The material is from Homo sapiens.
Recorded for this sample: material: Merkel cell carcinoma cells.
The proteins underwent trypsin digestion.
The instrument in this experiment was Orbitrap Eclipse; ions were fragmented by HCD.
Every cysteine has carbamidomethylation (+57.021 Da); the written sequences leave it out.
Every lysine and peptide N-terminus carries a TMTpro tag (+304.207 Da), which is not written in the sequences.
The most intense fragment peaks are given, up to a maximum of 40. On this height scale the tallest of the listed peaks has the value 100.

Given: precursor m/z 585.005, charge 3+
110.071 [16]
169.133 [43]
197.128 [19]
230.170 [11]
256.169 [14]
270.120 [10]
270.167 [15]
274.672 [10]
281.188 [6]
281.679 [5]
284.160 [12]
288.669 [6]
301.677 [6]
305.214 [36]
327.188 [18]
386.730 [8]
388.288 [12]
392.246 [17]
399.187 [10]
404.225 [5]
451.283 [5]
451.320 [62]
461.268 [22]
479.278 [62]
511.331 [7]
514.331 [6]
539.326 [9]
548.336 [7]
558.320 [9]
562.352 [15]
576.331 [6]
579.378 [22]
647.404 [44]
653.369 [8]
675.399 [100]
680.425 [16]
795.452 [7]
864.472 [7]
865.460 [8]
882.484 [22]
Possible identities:
- SSPVPVSDTQK (confident)
Mods: only the fixed ones | Calculated monoisotopic mass: 1751.9915 Da | Share of listed intensity explained: 77% | Cleavages seen: 9 of 10 | Taxon: Homo sapiens | Neutral mass: 1751.993 Da
Labelled peaks:
110.071 [16] unknown
169.133 [43] internal PV-CO
197.128 [19] internal PV
230.170 [11] unknown
256.169 [14] unknown
270.120 [10] unknown
270.167 [15] unknown
274.672 [10] unknown
281.188 [6] unknown
281.679 [5] y2-NH3^2
284.160 [12] internal SPV
288.669 [6] unknown
301.677 [6] unknown
305.214 [36] tag ion
327.188 [18] unknown
386.730 [8] unknown
388.288 [12] unknown
392.246 [17] b1
399.187 [10] internal PVSD
404.225 [5] unknown
451.283 [5] a2
451.320 [62] y1
461.268 [22] b2-H2O
479.278 [62] b2
511.331 [7] unknown
514.331 [6] unknown
539.326 [9] unknown
548.336 [7] a3
558.320 [9] b3-H2O
562.352 [15] y2-NH3
576.331 [6] b3
579.378 [22] y2
647.404 [44] a4
653.369 [8] unknown
675.399 [100] b4
680.425 [16] y3
795.452 [7] y4
864.472 [7] y5-H2O
865.460 [8] y5-NH3
882.484 [22] y5